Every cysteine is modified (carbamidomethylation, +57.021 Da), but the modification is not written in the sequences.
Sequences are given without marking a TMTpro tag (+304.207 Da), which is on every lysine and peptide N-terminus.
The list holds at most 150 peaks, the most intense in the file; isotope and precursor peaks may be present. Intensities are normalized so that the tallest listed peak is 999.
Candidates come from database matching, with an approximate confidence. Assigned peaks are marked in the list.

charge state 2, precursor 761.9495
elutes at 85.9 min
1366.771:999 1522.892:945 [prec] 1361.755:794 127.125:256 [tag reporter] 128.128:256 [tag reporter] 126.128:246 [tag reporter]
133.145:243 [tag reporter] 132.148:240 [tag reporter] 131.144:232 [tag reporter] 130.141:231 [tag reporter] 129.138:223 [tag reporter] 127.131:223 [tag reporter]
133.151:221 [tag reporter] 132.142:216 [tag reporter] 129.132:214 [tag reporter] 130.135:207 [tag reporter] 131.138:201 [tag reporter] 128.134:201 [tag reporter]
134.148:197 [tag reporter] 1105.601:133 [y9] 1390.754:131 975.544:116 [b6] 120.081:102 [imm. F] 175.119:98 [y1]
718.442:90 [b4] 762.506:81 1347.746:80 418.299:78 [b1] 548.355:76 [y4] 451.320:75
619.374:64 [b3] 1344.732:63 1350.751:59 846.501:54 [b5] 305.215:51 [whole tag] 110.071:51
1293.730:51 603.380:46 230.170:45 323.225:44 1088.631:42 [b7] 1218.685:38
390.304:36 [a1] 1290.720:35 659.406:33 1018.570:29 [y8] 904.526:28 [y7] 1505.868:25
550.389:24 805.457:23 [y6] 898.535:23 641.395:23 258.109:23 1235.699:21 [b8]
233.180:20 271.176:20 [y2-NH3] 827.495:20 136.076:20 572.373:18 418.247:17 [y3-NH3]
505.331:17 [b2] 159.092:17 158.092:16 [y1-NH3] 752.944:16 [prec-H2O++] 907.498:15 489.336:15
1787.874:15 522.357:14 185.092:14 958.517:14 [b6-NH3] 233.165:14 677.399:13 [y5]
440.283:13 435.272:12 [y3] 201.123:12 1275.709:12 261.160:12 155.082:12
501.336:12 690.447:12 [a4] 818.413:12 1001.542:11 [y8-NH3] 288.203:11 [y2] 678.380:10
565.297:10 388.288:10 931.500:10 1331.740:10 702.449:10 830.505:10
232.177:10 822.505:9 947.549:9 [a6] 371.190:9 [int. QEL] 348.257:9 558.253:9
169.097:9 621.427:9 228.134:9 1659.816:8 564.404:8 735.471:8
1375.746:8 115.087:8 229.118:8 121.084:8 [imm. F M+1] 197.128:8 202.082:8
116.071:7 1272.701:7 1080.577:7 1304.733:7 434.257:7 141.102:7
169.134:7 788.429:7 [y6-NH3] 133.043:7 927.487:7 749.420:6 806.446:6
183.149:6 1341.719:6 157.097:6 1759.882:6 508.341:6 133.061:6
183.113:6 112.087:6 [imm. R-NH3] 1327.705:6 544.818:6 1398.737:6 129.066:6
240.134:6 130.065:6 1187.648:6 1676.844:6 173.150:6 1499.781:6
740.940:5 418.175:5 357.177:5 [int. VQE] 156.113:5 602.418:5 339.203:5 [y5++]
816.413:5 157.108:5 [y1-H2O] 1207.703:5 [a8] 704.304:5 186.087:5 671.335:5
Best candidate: LSNVQELFLR
Confidence: near certain, 99%
Alternatives: none close
Modified residues: only the fixed ones; Precursor mass error: +0.3 ppm; Backbone bonds with an ion: 9 of 9; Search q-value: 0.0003; Protein's organism: Rattus norvegicus; Measured neutral mass: 1521.884 Da

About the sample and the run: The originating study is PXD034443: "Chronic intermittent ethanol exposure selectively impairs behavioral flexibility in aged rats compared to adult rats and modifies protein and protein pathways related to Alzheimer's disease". The specimen is from Rattus norvegicus. Experimental condition: material: hippocampus; time: young adult (8 weeks old at start); tmt mix: ethanol gavage and water gavage rats; fraction: 15. The protease used was trypsin. The instrument in this experiment was Q Exactive HF.